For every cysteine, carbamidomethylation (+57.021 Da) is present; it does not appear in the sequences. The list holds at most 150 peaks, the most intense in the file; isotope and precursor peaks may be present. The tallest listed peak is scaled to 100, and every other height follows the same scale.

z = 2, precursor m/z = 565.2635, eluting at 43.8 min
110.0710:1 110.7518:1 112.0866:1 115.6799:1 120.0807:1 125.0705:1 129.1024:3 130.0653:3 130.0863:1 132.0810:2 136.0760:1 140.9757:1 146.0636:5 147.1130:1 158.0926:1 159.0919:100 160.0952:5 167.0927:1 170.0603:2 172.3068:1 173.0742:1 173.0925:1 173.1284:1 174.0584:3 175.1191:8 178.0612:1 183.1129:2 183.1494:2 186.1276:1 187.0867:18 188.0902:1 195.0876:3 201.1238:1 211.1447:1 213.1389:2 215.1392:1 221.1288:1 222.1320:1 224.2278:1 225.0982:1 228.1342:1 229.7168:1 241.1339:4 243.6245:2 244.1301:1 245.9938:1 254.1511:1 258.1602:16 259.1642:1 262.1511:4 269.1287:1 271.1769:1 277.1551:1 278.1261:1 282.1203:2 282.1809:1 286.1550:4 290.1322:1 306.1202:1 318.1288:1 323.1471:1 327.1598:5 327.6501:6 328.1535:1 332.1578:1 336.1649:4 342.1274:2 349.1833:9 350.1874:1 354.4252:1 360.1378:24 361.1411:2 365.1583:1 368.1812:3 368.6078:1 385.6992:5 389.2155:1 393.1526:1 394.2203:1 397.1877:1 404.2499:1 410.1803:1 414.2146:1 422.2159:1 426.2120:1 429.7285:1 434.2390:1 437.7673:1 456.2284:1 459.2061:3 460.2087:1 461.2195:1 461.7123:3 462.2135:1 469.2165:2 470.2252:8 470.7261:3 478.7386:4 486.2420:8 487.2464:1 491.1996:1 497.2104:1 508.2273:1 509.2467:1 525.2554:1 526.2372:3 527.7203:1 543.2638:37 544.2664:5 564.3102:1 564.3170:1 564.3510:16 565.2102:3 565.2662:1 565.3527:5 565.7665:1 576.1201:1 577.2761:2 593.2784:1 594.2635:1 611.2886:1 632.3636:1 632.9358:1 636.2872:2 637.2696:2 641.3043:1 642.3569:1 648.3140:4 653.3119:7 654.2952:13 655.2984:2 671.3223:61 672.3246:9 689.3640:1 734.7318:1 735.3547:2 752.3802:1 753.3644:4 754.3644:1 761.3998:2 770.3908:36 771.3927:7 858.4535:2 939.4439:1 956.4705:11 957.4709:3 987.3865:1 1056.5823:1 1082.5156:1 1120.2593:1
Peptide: (+42.01)-MWVQGHSSR
P(correct): 99%
Mods: acetylation on the N-terminus; Elemental formula: C48H72N16O14S; Monoisotopic mass: 1128.5135 Da; Matched intensity: 77%; From protein: Serine/threonine-protein kinase 31 (STK31, Q9BXU1); Position in protein: 1-9; Precursor neutral mass: 1128.512 Da
Explained peaks:
ion	m/z
immonium H	110.07
immonium R-NH3	112.09
a1	146.06
y1-NH3	158.09
immonium W	159.09
immonium W 13C	160.10
internal GH-CO	167.09
b1	174.06
y1	175.12
internal GH	195.09
internal HS	225.10
internal VQ	228.13
y4++	243.62
internal WV-CO	258.16
internal WV-CO 13C	259.16
y2	262.15
internal GHS	282.12
internal WV	286.16
internal QGH	323.15
y6-H2O++	327.16
y6-NH3++	327.65
y6-NH3++ 13C	328.15
y3-NH3	332.16
y6++	336.16
b2-H2O	342.13
y3	349.18
y3 13C	350.19
b2	360.14
b2 13C	361.14
y7++	385.70
internal QGHS	410.18
internal WVQ	414.21
internal VQGH	422.22
b3	459.21
b3 13C	460.21
y4-NH3	469.22
y8-NH3++	470.23
y8-NH3++ 13C	470.73
y8++	478.74
y4	486.24
y4 13C	487.25
y5-H2O	525.26
y5-NH3	526.24
y5	543.26
y5 13C	544.27
precursor++	565.27
precursor++ 13C	565.77
y6-H2O	653.31
y6-NH3	654.30
y6-NH3 13C	655.30
y6	671.32
y6 13C	672.32
y7-H2O	752.38
y7-NH3	753.36
y7-NH3 13C	754.36
y7	770.39
y7 13C	771.39
y8-NH3	939.44
y8	956.47
y8 13C	957.47

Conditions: The sample comes from Homo sapiens. The sample: clinical group: histologically normal; time: adult; material: testis; extract: basic reversed-phase peptide fractionation; method: basic reversed-phase fractionation, LTQ Orbitrap Elite; fraction: 15. The peptides result from digestion with trypsin. Fragmentation: HCD.